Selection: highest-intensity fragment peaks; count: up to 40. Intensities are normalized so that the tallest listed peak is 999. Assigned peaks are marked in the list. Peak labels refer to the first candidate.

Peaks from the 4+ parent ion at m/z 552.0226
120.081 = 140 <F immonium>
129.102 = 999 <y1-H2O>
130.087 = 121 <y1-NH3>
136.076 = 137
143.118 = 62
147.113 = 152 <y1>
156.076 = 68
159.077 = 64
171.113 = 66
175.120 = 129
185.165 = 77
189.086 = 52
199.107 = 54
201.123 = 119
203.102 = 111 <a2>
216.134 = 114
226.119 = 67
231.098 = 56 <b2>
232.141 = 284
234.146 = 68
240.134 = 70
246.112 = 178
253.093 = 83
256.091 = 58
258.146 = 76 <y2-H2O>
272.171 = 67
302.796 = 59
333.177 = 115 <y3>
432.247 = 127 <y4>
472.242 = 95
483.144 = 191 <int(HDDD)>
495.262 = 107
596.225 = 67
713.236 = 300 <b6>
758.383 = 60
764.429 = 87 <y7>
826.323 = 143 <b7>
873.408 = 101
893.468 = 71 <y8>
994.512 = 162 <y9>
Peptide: TEHDDDLVASKTEGFKVGEK [0.90]
Monoisotopic mass: 2204.0597 Da; Mass error: +0.7 ppm; Share of listed intensity explained: 55%; Bonds covered: 9 of 19; Order taken from the database: T1-E2, H3-D6, V8-K11, G14-K16, G18-E19

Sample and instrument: Sample conditions: material: conidial surface peptides (trypsin shaving); medium: potato dextrose agar. Peptides were produced with trypsin as the protease. The instrument was Q Exactive HF.